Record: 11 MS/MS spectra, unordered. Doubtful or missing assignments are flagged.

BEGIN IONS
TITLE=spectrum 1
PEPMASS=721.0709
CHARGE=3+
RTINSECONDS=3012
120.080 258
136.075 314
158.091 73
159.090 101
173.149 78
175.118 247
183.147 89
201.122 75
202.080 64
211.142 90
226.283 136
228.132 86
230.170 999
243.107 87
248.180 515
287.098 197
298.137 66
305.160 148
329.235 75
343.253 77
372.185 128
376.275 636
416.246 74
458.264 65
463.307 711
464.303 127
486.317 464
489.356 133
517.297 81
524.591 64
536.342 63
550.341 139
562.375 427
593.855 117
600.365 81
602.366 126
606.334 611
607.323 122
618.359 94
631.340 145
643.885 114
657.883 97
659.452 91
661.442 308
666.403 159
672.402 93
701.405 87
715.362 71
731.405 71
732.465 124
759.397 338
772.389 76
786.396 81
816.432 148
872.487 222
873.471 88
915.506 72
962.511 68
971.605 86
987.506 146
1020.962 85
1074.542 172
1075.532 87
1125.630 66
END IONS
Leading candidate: (+229.16)-WTNQLN(+0.98)SLNQAVVSK(+229.16)
P(correct): 98%
Precursor mass error: -1.7 ppm
Matched peaks:
230.170  tag ion
463.307  y2
376.275  y1
562.375  y3
759.397  b4
661.442  y4
872.487  b5
1074.542  b7
987.506  b6
631.340  b3
159.090  imm(W)
517.297  b2
416.246  b1
731.405  a4

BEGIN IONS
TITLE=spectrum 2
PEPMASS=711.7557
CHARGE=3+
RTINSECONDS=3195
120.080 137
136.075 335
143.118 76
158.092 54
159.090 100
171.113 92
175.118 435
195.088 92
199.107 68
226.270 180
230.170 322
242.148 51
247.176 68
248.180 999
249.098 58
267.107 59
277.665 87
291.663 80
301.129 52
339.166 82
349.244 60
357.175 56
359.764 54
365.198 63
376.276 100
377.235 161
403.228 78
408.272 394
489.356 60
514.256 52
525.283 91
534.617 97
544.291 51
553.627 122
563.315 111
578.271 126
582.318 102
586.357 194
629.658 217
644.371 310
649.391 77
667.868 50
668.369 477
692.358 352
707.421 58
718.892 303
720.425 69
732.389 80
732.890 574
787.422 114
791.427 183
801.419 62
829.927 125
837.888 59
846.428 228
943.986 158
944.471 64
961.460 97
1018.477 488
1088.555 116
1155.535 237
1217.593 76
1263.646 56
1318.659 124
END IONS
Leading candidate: (+229.16)-K(+229.16)LN(+0.98)GLADLEAC(+57.02)IK(+229.16)
P(correct): 65%
Matched peaks:
408.272  b3^2+
230.170  tag ion
586.357  b7^2+
376.276  y1
649.391  y3
720.425  y4
489.356  y2
707.421  b9^2+

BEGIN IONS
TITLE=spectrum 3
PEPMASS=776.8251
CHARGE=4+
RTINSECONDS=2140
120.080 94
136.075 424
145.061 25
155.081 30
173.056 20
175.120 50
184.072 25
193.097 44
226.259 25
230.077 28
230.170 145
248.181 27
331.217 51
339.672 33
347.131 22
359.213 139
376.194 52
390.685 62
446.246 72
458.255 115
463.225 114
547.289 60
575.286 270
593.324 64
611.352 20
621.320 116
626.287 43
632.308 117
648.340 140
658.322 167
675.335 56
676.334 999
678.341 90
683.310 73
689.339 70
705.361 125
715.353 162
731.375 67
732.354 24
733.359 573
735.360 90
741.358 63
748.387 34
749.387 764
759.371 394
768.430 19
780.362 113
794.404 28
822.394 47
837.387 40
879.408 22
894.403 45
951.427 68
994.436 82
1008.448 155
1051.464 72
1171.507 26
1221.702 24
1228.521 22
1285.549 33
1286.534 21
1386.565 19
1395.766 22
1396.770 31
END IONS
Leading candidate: (+229.16)-GGGGYGGSGDGYN(+0.98)GFGNDGGYGGGGPGYSGGSR
P(correct): 85%
Precursor mass error: -1.8 ppm
Matched peaks:
136.075  imm(Y)
1008.448  y12
230.170  tag ion
621.320  b5
458.255  b4
463.225  y5
780.362  y8
120.080  imm(F)
678.341  b6
735.360  b7
994.436  b10
683.310  y7
1051.464  b11
951.427  y11
593.324  a5
390.685  y8^2+
376.194  y4
175.120  y1
822.394  b8
894.403  y10
626.287  y6
837.387  y9
1285.549  y15
230.077  internal GDG
1171.507  y13
1228.521  y14
879.408  b9
1386.565  b14

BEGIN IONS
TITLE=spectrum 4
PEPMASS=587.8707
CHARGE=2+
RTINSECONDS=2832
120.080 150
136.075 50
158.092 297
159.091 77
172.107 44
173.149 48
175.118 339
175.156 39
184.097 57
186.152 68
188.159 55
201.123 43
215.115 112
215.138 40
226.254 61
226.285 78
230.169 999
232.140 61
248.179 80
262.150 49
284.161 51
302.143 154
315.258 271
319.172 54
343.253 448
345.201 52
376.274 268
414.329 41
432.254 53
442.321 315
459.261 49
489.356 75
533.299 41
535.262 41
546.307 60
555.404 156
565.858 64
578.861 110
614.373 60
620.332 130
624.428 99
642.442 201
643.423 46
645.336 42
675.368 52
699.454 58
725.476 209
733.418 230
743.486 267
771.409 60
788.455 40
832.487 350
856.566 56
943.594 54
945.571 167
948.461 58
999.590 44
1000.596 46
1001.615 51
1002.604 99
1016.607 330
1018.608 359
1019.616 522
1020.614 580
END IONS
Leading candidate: (+229.16)-LVLSTLSGR
P(correct): 99%
Precursor mass error: -1.3 ppm
Matched peaks:
230.169  tag ion
343.253  b1
832.487  y8
175.118  y1
442.321  b2
158.092  y1-NH3
315.258  a1
743.486  b5
733.418  y7
725.476  b5-H2O
642.442  b4
555.404  b3
302.143  y3-NH3
620.332  y6
215.115  y2-NH3
578.861  precursor-H2O^2+
624.428  b4-H2O
232.140  y2
856.566  b6
943.594  b7
319.172  y3
432.254  y4
201.123  internal LS
414.329  a2
533.299  y5
215.138  internal TL

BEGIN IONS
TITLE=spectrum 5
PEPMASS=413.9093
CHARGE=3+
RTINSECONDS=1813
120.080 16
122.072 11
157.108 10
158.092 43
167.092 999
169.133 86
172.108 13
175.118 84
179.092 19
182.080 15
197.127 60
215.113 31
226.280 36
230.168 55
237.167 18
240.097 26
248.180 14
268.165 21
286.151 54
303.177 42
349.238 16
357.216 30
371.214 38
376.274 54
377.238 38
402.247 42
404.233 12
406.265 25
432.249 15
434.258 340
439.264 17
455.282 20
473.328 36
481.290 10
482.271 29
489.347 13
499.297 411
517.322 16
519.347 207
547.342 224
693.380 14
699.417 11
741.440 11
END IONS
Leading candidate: (+229.16)-FGIH(+57.02)PVAGR
P(correct): 90%
Precursor mass error: -2.1 ppm
Matched peaks:
499.297  y5
434.258  b2
547.342  b3
519.347  a3
169.133  internal PV-CO
175.118  y1
197.127  internal PV
230.168  tag ion
286.151  y3-NH3
158.092  y1-NH3
402.247  y4
303.177  y3
371.214  b4^2+
377.238  b1
215.113  y2-NH3
482.271  y5-NH3
406.265  a2
268.165  internal PVA
120.080  imm(F)
432.249  y8^2+
693.380  y6
157.108  y1-H2O

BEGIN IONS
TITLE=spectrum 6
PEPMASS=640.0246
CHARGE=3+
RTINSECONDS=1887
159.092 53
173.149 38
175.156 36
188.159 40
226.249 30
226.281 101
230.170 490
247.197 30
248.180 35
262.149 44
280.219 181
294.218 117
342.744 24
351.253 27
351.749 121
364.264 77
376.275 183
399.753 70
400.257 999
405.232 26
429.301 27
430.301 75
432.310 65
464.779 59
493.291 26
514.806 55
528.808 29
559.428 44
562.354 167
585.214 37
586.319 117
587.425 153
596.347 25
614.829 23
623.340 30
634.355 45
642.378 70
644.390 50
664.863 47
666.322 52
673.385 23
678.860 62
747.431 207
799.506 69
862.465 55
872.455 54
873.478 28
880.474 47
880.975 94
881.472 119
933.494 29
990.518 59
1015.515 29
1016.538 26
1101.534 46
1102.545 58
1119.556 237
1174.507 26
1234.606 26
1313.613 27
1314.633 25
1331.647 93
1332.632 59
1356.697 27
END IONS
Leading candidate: (+229.16)-K(+229.16)PN(+0.98)EGADGQWK(+229.16)
P(correct): 99%
Precursor mass error: -2.3 ppm
Matched peaks:
400.257  b3^2+
230.170  tag ion
1119.556  y8
747.431  y4
376.275  y1
562.354  y2
587.425  b1
586.319  b7^2+
294.218  b1^2+
1331.647  y10
799.506  b3
678.860  b9^2+
990.518  y7
464.779  b4^2+
1102.545  y8-NH3
862.465  y5
159.092  imm(W)
666.322  y10^2+
1101.534  y8-H2O
634.355  precursor-NH3^3+
559.428  a1
585.214  internal PN(+0.98)EGAD
933.494  y6
528.808  b6^2+
1356.697  b9
1313.613  y10-H2O
493.291  b5^2+
1234.606  y9
1314.633  y10-NH3
342.744  b2^2+
673.385  y3-NH3
614.829  b8^2+

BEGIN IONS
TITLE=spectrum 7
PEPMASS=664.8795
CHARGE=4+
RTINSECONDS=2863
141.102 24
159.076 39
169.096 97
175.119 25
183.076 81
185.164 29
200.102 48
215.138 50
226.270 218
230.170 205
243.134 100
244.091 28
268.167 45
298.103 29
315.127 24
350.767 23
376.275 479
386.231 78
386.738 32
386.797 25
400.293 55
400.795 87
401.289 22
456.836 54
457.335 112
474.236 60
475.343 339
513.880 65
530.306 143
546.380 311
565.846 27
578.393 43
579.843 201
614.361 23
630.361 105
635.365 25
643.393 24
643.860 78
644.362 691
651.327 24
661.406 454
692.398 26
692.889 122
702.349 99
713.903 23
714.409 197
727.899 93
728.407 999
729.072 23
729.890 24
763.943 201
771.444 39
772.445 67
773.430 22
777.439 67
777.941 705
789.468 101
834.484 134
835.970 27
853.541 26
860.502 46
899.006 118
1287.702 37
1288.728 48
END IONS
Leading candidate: (+229.16)-EDLDK(+229.16)VEPAVIEAQN(+0.98)AVK(+229.16)
P(correct): 99%
Precursor mass error: -1.9 ppm
Matched peaks:
728.407  b9^2+
777.941  b10^2+
644.362  b7^2+
376.275  y1
661.406  y4
475.343  y2
546.380  y3
230.170  tag ion
579.843  b6^2+
530.306  b5^2+
834.484  b11^2+
692.889  b8^2+
899.006  b12^2+
457.335  y2-H2O
789.468  y5
243.134  internal IE
702.349  b4
169.096  internal PA
772.445  y5-NH3
474.236  b2
215.138  internal IE-CO
200.102  internal AQ
860.502  y6
268.167  internal PAV
244.091  internal QN(+0.98)
141.102  internal PA-CO
643.393  y4-H2O
315.127  internal AQN(+0.98)

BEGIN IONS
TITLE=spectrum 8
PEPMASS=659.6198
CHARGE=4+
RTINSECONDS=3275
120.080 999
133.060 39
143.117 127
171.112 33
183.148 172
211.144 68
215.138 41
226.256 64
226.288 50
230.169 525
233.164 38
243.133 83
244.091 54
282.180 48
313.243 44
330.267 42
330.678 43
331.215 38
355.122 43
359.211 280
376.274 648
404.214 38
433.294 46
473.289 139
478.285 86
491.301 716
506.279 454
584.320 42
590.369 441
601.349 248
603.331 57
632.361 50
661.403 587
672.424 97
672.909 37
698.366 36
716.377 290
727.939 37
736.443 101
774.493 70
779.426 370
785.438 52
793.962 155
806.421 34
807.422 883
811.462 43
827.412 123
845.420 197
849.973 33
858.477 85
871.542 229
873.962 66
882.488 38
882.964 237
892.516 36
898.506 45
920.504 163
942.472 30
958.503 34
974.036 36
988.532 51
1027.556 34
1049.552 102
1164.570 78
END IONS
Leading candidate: (+229.16)-EFPGFLEN(+0.98)QK(+229.16)DPLAVDK(+229.16)
P(correct): 99%
Precursor mass error: -0.5 ppm
Matched peaks:
120.080  imm(F)
807.422  b5
491.301  y2
376.274  y1
661.403  y4
230.169  tag ion
506.279  b2
590.369  y3
779.426  a5
716.377  internal N(+0.98)QK(+229.16)D
359.211  b1
601.349  internal N(+0.98)QK(+229.16)
882.964  b11^2+
871.542  y6
183.148  internal PL-CO
920.504  b6
793.962  y10^2+
473.289  y2-H2O
143.117  internal AV-CO
1049.552  b7
736.443  y9^2+
672.424  y8^2+
478.285  a2
858.477  y11^2+
243.133  internal LE
1164.570  b8
774.493  y5
211.144  internal PL
873.962  b11-H2O^2+
603.331  b3
244.091  internal N(+0.98)Q
785.438  y10-NH3^2+
282.180  internal PLA
215.138  internal LE-CO
331.215  a1
727.939  y9-NH3^2+
892.516  a6
849.973  y11-NH3^2+
171.112  internal AV

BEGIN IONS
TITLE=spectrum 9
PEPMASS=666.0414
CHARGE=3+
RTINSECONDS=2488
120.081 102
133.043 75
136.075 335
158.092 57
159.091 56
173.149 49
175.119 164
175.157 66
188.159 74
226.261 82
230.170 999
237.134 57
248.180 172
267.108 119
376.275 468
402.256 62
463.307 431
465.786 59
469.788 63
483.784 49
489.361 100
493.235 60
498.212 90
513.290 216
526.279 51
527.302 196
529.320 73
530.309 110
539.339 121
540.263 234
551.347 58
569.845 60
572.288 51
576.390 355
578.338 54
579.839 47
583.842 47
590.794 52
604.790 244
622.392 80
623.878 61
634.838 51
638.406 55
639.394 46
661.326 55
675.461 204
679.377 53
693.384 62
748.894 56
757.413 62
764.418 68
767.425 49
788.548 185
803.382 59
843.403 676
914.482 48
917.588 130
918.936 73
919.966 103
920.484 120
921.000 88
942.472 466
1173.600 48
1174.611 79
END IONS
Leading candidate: (+229.16)-PADSQDVHELVLSK(+229.16)
P(correct): 99%
Precursor mass error: -0.9 ppm
Matched peaks:
230.170  tag ion
843.403  b6
376.275  y1
942.472  b7
463.307  y2
576.390  y3
604.790  b9^2+
540.263  b8^2+
513.290  b3
675.461  y4
788.548  y5
917.588  y6
267.108  internal HE
237.134  internal VH
661.326  b10^2+
914.482  a7

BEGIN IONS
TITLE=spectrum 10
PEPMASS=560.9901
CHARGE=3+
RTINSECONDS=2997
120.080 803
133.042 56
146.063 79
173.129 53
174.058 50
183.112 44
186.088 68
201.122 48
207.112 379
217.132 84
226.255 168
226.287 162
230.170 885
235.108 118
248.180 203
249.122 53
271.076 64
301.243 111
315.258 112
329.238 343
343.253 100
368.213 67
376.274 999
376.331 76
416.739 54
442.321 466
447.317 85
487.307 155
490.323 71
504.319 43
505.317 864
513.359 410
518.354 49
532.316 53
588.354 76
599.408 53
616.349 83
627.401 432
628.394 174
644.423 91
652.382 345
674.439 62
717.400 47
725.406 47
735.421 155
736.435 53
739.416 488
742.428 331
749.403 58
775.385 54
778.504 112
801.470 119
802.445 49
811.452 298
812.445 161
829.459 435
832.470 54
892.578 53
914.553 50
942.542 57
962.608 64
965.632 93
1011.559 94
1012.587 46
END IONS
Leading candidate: (+229.16)-VLANN(+0.98)SLSFEK(+229.16)
P(correct): 70%
Other contenders: (+229.16)-VLAN(+0.98)NSLSFEK(+229.16) (confidence 25%)
The fragments leave the site open.
Matched peaks for the leading candidate:
376.274  y1
230.170  tag ion
505.317  y2
120.080  imm(F)
739.416  y4
442.321  b2
829.459  b6
627.401  b4
513.359  b3
207.112  internal SF-CO
652.382  y3
329.238  b1
742.428  b5
811.452  b6-H2O
487.307  y2-H2O
235.108  internal SF
301.243  a1
1011.559  b8-H2O
186.088  internal AN
942.542  b7
173.129  internal SL-CO
599.408  a4
914.553  a7
201.122  internal SL
725.406  b5-NH3
183.112  internal SL-H2O

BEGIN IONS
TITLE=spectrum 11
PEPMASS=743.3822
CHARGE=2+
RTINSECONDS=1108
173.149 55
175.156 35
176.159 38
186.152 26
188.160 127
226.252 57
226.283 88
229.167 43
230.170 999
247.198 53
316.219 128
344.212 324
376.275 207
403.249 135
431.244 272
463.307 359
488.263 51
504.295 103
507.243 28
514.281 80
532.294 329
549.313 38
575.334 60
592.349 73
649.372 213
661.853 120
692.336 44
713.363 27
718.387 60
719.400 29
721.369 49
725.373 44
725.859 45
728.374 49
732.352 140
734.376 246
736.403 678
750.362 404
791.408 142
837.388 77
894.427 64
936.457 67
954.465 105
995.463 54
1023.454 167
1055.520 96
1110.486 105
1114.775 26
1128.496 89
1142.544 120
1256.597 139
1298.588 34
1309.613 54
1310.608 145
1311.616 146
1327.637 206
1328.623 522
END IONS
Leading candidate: (+229.16)-NSTW(+31.99)SGESK(+229.16)
P(correct): 90%
Precursor mass error: -1.0 ppm
Matched peaks:
230.170  tag ion
736.403  y5
750.362  b4
463.307  y2
532.294  b3
344.212  b1
431.244  b2
734.376  precursor-H2O^2+
649.372  y4
376.275  y1
1023.454  b7
732.352  b4-H2O
403.249  a2
316.219  a1
1142.544  y8
1110.486  b8
954.465  y6
504.295  a3
1055.520  y7
514.281  b3-H2O
837.388  b5
592.349  y3
936.457  y6-H2O
718.387  y5-H2O
995.463  a7

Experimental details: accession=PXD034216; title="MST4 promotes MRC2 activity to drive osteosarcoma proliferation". The origin of the sample is Homo sapiens. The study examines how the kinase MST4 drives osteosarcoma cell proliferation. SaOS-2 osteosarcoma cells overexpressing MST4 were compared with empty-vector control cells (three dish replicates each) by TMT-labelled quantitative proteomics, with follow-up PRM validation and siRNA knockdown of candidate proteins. The protease used was trypsin. Instrument: Orbitrap Fusion (fragmentation by HCD).